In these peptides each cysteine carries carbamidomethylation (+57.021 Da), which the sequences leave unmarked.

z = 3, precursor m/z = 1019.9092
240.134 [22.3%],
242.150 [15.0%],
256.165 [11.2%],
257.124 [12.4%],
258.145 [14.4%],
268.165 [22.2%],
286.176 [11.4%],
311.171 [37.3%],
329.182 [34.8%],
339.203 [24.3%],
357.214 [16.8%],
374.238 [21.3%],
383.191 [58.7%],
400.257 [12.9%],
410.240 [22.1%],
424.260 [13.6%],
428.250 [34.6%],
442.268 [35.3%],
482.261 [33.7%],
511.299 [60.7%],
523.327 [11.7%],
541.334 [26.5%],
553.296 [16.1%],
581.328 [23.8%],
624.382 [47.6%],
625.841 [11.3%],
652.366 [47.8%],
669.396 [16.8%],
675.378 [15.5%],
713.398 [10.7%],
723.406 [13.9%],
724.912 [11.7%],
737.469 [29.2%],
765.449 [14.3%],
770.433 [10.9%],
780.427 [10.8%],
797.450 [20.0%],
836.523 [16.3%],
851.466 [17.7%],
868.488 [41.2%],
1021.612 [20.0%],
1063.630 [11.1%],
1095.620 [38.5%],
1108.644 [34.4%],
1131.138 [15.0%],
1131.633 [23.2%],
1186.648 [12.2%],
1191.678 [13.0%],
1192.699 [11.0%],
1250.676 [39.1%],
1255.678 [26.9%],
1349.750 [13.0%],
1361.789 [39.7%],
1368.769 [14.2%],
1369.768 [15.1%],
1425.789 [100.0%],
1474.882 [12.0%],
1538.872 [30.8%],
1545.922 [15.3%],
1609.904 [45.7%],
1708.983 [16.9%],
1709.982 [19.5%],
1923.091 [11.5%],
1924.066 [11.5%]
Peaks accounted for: 374.238 -> y(3), 511.299 -> y(4), 624.382 -> y(5), 737.469 -> y(6), 1021.612 -> y(9), 1108.644 -> y(10), 1255.678 -> y(11), 1368.769 -> y(12), 1425.789 -> y(13), 713.398 -> y(13)^2, 1538.872 -> y(14), 1609.904 -> y(15), 1708.983 -> y(16), 1923.091 -> y(18), 1095.620 -> y(21)^2, 1131.138 -> y(22)^2, 256.165 -> b(3), 357.214 -> b(4), 428.250 -> b(5), 541.334 -> b(6), 669.396 -> b(7), 797.450 -> b(8), 868.488 -> b(9), 1250.676 -> b(13), 1349.750 -> b(14), 1191.678 -> y(11)-CH4SO, 1361.789 -> y(13)-CH4SO, 1474.882 -> y(14)-CH4SO, 1186.648 -> y(23)-NH3^2, 339.203 -> b(4)-H2O, 410.240 -> b(5)-H2O, 523.327 -> b(6)-H2O, 652.366 -> b(7)-NH3, 780.427 -> b(8)-NH3, 851.466 -> b(9)-NH3, 400.257 -> a(5), 240.134 -> APA internal, 242.150 -> LQ internal, 257.124 -> QQ internal, 258.145 -> GVT internal, 268.165 -> PAV internal, 286.176 -> TAL internal, 329.182 -> GVTA internal, 383.191 -> PAVD internal, 482.261 -> PAVDV internal, 581.328 -> PAVDVV internal, 1131.633 -> y(22)^2+i, 1369.768 -> y(12)+i, 1709.982 -> y(16)+i
Rank 1: VGVTALQQAPAVDVVAIGLM(+15.99)SGQVIIHNIK, 99%
Mods: oxidation on M20
Chemical formula: C136H233N37O40S
Error: +0.0 ppm
Bonds covered: 21 of 29
Order not fixed by the main ion series: V1-V3, P10-V12, G22-V24, N28-K30

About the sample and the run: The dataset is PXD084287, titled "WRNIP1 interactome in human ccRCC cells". Sample organism: Homo sapiens. Sample conditions: strain: 786-O; material: cell lysate immunoprecipitate; health: clear cell renal cell carcinoma; treatment: MG132; time: 6 h; extract: anti-WRNIP1 immunoprecipitation. The sample was digested using trypsin. The instrument was Q Exactive HF, and the fragmentation method was HCD.